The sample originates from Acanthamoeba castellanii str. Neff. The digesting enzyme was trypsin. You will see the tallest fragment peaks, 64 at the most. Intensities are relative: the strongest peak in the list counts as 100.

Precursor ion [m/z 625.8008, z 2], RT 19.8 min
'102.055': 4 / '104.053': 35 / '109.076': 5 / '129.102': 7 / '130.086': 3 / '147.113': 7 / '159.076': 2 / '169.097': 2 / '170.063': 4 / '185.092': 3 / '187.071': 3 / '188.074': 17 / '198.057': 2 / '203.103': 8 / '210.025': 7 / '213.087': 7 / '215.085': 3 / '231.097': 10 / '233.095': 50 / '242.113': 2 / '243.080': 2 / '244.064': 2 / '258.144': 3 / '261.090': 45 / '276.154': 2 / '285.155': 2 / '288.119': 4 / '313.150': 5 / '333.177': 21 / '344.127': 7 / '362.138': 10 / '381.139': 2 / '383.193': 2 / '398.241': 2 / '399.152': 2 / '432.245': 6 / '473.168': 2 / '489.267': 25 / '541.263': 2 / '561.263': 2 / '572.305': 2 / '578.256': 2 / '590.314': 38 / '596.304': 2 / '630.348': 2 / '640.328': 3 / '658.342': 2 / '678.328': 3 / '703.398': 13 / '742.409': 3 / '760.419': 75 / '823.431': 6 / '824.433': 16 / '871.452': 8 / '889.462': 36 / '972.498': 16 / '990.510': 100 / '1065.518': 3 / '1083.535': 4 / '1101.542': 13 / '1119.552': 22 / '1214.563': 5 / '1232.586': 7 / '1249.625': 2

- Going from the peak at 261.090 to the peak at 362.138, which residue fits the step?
  Subtraction gives 101.048, which matches the residue mass of threonine (T) (101.048).

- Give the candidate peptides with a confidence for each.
  METEGLTGVGEK
ID confidence: 99%

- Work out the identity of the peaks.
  [(102.06, "immonium E"), (104.05, "immonium M"), (129.10, "y1-H2O"), (130.09, "y1-NH3"), (147.11, "y1"), (159.08, "internal TG"), (187.07, "internal EG"), (203.10, "internal ET-CO"), (213.09, "internal ET-H2O"), (231.10, "internal ET"), (233.10, "a2"), (243.08, "b2-H2O"), (258.14, "y2-H2O"), (261.09, "b2"), (276.15, "y2"), (288.12, "internal TEG"), (333.18, "y3"), (344.13, "b3-H2O"), (362.14, "b3"), (432.25, "y4"), (473.17, "b4-H2O"), (489.27, "y5"), (572.31, "y6-H2O"), (590.31, "y6"), (703.40, "y7"), (742.41, "y8-H2O"), (760.42, "y8"), (871.45, "y9-H2O"), (889.46, "y9"), (972.50, "y10-H2O"), (990.51, "y10"), (1101.54, "y11-H2O"), (1119.55, "y11")]